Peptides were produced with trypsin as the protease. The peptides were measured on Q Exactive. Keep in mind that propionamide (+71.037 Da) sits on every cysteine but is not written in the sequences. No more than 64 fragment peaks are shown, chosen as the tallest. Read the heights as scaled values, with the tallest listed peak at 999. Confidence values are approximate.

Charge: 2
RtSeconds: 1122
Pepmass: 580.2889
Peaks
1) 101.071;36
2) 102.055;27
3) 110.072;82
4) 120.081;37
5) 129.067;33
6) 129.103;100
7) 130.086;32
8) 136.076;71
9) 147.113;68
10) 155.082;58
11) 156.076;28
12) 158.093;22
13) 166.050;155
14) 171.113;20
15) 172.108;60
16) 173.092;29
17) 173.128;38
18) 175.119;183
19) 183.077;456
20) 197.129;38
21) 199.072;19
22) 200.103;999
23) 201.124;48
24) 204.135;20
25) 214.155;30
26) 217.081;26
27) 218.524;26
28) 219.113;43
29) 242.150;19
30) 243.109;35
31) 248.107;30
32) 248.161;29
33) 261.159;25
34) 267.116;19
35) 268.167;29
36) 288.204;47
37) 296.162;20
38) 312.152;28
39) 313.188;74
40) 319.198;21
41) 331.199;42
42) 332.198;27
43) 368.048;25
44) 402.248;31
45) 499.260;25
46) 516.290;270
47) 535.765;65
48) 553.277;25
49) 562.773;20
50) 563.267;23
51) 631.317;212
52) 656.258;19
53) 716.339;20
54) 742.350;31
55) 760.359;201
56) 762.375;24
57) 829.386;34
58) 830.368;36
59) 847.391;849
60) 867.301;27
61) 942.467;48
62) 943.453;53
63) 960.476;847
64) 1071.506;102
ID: AQLSEDNNIR
Probability correct: 99%
Elemental formula: C46H78N16O19
Calculated monoisotopic mass: 1158.5629 Da
Precursor error: +0.3 ppm
Share of listed intensity explained: 79%
Precursor neutral mass: 1158.563 Da
Fragment ions: 200.103 (b_2), 847.391 (y_7), 960.476 (y_8), 183.077 (b_2-NH3), 516.290 (y_4), 631.317 (y_5), 760.359 (y_6), 175.119 (y_1), 1071.506 (y_9-NH3), 313.188 (b_3), 535.765 (y_9-H2O++), 172.108 (a_2), 943.453 (y_8-NH3), 942.467 (y_8-H2O), 201.124 (internal LS), 288.204 (y_2), 173.128 (internal LS-CO), 101.071 (immonium Q), 830.368 (y_7-NH3), 829.386 (y_7-H2O), 742.350 (y_6-H2O), 402.248 (y_3), 214.155 (internal QL-CO), 102.055 (immonium E), 217.081 (internal SE), 499.260 (y_4-NH3), 158.093 (y_1-NH3), 296.162 (b_3-NH3), 199.072 (internal SE-H2O), 242.150 (internal QL)